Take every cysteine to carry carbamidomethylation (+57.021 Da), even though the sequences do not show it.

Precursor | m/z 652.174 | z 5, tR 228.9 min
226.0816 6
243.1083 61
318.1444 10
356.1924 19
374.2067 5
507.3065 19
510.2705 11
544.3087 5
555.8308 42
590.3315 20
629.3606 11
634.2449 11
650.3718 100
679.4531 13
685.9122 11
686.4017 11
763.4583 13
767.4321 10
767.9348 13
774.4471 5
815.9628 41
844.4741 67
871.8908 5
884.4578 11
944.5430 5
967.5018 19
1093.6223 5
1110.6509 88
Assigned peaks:
650.3718: y5
763.4583: y6 +I
507.3065: y8^2 +HL
1110.6509: y9 +P
555.8308: y9^2
629.3606: y10^2 +F
685.9122: y11^2 +L
767.4321: y12^2 +Y
815.9628: y13^2 +P
544.3087: y13^3
844.4741: y14^2 +G
944.5430: y16^2 +TV
243.1083: b2 +NQ
356.1924: b3 +L
1093.6223: b11
226.0816: b2-NH3
510.2705: b5-H2O
318.1444: GPY internal
374.2067: PYL internal
686.4017: PHLIPQ internal
767.9348: y12^2+i
Proposed sequence: NQLTAPLKVGAIYTVGPYLFPHLIPQLHR
Probability: 90%
Lower-ranked matches: nothing close
PTMs: none
Chemical formula: C155H242N40O37
Calculated monoisotopic mass: 3255.8285 Da
Cleavages seen: 13 of 28
Stretches of unproven order: N1-Q2, T4-A11, I12-Y13, T14-V15, H22-L23, P25-R29

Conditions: Sample organism: Pseudomonas putida KT2440. Recorded for this sample: strain: PaW85 (KT2440 isogenic); material: whole cells; genotype: rluA deletion; medium: M9 glucose + casamino acids; time: mid-log phase. Protease for the digest: trypsin. Mass spectrometer: LTQ Orbitrap XL.